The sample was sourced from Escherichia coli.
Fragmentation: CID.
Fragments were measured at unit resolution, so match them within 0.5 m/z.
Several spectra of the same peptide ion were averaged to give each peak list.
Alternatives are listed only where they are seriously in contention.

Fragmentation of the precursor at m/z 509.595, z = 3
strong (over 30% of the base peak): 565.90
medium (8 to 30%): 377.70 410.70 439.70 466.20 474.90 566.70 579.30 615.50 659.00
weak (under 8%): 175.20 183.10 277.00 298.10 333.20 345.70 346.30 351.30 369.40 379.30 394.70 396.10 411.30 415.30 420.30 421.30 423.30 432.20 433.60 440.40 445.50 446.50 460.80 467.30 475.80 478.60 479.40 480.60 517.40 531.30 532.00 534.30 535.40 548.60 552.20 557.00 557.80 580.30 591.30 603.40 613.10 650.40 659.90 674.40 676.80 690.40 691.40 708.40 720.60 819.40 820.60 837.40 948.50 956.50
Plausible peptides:
#1 E[Glu->pyro-Glu]VSVHREEIYQR	secure
Chemical formula: C66H103N21O21 | Theoretical neutral mass: 1525.7637 Da | Residues whose order the peaks leave open: E1-V2, Y10-Q11
Ion assignments: 466.20 = y3 | 579.30 = y4 | 837.40 = y6 | 565.90 = y8++ | 377.70 = y8+++ | 615.50 = y9++ | 659.00 = y10++ | 439.70 = y10+++ | 534.30 = b5 | 345.70 = b6++ | 819.40 = b7 | 948.50 = b8 | 474.90 = b8++ | 531.30 = b9++ | 676.80 = b11++ | 467.30 = y3 isotope | 535.40 = b5 isotope | 580.30 = y4 isotope